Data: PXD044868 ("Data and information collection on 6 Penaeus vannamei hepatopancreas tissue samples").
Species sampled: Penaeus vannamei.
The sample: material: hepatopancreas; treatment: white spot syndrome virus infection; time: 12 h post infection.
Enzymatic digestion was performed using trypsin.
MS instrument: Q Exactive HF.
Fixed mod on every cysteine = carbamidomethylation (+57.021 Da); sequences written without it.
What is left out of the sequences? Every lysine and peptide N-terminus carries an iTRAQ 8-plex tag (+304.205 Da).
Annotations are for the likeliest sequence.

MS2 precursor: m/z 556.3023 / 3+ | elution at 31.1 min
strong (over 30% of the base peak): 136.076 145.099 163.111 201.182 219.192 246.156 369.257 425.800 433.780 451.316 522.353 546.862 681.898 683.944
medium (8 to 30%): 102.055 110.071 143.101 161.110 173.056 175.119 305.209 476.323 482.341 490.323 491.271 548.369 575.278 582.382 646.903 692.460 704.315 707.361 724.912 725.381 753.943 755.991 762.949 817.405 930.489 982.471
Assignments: 451.316 y_1 +K | 522.353 y_2 +A | 491.271 b_2 +GE | 725.381 b_4 +FS | 982.471 b_7 +AEG | 707.361 b_4-H2O | 102.055 Imm-E | 136.076 Imm-Y | 305.209 intact tag
First choice: GEFSAEGYAK (99%)
Modifications: only the fixed ones | Elemental formula: C61[13C]14H115N17[15N]2O23 | Theoretical neutral mass: 1665.8824 Da | Measured neutral mass: 1665.885 Da | Residues whose order the peaks leave open: G1-E2, F3-S4, A5-G7